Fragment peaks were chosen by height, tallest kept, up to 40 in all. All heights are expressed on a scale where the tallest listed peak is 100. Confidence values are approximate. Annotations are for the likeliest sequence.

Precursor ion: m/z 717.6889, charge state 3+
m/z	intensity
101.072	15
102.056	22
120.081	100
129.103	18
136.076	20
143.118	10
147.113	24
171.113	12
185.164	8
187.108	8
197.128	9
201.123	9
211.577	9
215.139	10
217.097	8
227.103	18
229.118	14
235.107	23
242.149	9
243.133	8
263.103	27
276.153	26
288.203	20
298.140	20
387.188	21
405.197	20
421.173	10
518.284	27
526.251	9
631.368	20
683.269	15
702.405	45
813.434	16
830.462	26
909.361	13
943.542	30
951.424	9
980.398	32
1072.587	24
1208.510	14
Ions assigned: 101.072: imm. Q | 102.056: imm. E | 120.081: imm. F | 129.103: y1-H2O | 143.118: internal AV-CO | 147.113: y1 | 171.113: internal AV | 201.123: internal VE-CO | 215.139: internal EL-CO | 227.103: internal PE | 229.118: internal VE | 235.107: a2 | 242.149: internal LQ | 243.133: internal EL | 263.103: b2 | 276.153: y2 | 298.140: internal PEA | 387.188: y3-H2O | 405.197: y3 | 421.173: internal DFTG | 518.284: y4 | 526.251: internal PEAVE | 631.368: y5 | 683.269: b6 | 702.405: y6 | 813.434: y7-NH3 | 830.462: y7 | 909.361: b8 | 943.542: y8 | 980.398: b9 | 1072.587: y9 | 1208.510: b11
Peptide: FDFTGDPEAVELQALIEEK [99%]
Error: +1.4 ppm
Bond coverage: 13 of 18
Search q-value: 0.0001
Species: Bacillus subtilis
Neutral mass: 2150.045 Da

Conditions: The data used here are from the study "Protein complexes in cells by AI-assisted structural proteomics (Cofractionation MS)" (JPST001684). The specimen is from Bacillus subtilis subsp. subtilis str. 168. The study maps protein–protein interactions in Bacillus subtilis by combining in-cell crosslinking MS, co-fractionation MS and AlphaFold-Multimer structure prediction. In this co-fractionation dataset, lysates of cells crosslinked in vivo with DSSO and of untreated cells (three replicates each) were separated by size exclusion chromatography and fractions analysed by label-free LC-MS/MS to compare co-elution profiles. The sample: strain: 168. Proteins were cut into peptides with trypsin. Spectra were acquired on Q Exactive.